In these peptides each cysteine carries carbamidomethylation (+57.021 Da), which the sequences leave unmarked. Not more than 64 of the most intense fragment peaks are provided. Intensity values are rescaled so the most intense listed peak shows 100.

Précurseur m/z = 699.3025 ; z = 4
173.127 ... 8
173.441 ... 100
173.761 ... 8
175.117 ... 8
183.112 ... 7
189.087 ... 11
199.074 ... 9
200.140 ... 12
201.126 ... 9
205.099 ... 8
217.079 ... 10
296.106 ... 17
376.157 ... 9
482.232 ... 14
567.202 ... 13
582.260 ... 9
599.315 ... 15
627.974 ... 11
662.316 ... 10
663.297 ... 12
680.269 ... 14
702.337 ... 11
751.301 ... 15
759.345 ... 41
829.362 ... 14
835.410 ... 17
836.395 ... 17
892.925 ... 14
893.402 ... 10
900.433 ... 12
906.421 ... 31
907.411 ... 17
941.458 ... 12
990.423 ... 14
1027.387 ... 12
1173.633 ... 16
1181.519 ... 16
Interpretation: CYAGDIAM[Oxidation]EVSSEAIQM[Oxidation]FGGYGYSR - high
Mods: oxidation on M8 and oxidation on M17
Elemental formula: C119H176N30O42S3
Calculated mass: 2793.1721 Da
Precursor mass error: +3.2 ppm
Matched intensity: 30%
Backbone bonds with an ion: 8 of 24
Organism: Fusobacterium nucleatum
Neutral mass: 2793.181 Da
Peak identities:
173.127 ... 8 [unassigned]
173.441 ... 100 [unassigned]
173.761 ... 8 [unassigned]
175.117 ... 8 [y1]
183.112 ... 7 [unassigned]
189.087 ... 11 [unassigned]
199.074 ... 9 [unassigned]
200.140 ... 12 [unassigned]
201.126 ... 9 [unassigned]
205.099 ... 8 [unassigned]
217.079 ... 10 [unassigned]
296.106 ... 17 [a2]
376.157 ... 9 [unassigned]
482.232 ... 14 [y4]
567.202 ... 13 [unassigned]
582.260 ... 9 [y10-18^2+]
599.315 ... 15 [unassigned]
627.974 ... 11 [unassigned]
662.316 ... 10 [unassigned]
663.297 ... 12 [unassigned]
680.269 ... 14 [b6]
702.337 ... 11 [unassigned]
751.301 ... 15 [b7]
759.345 ... 41 [y7]
829.362 ... 14 [unassigned]
835.410 ... 17 [unassigned]
836.395 ... 17 [unassigned]
892.925 ... 14 [unassigned]
893.402 ... 10 [unassigned]
900.433 ... 12 [unassigned]
906.421 ... 31 [y8]
907.411 ... 17 [unassigned]
941.458 ... 12 [unassigned]
990.423 ... 14 [unassigned]
1027.387 ... 12 [b9]
1173.633 ... 16 [unassigned]
1181.519 ... 16 [y10]

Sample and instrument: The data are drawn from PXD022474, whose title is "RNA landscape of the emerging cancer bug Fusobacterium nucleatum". The biological material was derived from Fusobacterium nucleatum subsp. nucleatum ATCC 23726. Proteins alkylated, acetone precipitated and trypsin digested; peptides desalted and analysed by nano LC-MS/MS on an Orbitrap Fusion with PicoView ion source. Experimental condition: strain: ATCC 23726. Digestion protease: trypsin. Mass spectrometer Orbitrap Fusion, fragmentation HCD.